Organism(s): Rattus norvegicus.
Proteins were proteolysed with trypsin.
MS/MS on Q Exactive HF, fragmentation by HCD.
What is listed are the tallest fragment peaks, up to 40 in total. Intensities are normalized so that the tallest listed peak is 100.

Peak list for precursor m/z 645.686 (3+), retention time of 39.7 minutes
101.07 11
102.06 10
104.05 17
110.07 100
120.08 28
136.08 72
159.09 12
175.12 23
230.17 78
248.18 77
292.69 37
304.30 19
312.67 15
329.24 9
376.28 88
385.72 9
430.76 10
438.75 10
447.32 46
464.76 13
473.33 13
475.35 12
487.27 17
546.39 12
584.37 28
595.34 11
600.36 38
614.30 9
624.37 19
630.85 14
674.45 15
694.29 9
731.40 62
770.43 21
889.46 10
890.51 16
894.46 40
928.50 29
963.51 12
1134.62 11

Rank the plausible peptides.
(tmt)-AAVEMYISAGEHAK(tmt) [secure, 99%]

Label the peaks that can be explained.
immonium E 102.06; immonium M 104.05; immonium H 110.07; immonium Y 136.08; intact tag 230.17; y3++ 292.69; y1 376.28; y5++ 385.72; y2 447.32; y7++ 464.76; y3 584.37; b4 600.36; b5 731.40; y5 770.43; b6 894.46; y7 928.50